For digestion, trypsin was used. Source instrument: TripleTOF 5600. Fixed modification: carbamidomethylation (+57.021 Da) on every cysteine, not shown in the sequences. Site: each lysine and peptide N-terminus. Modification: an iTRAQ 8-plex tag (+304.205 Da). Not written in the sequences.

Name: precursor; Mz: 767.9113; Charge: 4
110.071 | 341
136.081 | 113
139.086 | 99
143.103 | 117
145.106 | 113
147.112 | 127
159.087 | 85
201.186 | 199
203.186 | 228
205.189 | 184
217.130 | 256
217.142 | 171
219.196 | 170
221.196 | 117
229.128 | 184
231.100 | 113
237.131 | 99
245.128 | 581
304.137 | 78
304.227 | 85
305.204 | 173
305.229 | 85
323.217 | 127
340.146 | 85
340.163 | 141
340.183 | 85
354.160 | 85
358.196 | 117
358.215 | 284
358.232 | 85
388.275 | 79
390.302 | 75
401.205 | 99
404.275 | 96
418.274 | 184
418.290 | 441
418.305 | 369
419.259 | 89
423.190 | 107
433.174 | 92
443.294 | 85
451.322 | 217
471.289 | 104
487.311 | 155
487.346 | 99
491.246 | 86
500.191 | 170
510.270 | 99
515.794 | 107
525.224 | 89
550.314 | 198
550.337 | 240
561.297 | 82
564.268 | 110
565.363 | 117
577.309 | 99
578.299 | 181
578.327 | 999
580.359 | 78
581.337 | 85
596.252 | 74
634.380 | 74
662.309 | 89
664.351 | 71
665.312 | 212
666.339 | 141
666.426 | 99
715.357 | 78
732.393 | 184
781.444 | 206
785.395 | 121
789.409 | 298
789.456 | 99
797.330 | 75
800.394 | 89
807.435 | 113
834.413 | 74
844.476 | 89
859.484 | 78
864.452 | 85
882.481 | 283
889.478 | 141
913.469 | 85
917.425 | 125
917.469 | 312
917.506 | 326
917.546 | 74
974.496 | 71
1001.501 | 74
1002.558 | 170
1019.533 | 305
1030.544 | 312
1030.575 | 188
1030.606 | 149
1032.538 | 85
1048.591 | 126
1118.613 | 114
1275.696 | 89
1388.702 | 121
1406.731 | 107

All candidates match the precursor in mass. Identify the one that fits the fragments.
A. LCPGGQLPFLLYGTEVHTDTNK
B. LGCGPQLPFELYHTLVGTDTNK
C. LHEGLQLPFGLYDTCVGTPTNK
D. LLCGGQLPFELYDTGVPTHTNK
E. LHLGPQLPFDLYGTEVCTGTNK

Answer: A, LCPGGQLPFLLYGTEVHTDTNK.

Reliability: secure, 99%
Peak labels:
578.327 b2
418.290 b1
110.071 imm. H
917.469 b6
1019.533 y6
789.409 b5
882.481 y5
550.337 a2
451.322 y1
781.444 y4
1030.575 b7
732.393 b4
340.163 internal-PGGQ
666.339 y9-NH3++
889.478 y13-NH3++
1388.702 y10-NH3
565.363 y2
1118.613 y7
510.270 y6++
561.297 y12+++
390.302 a1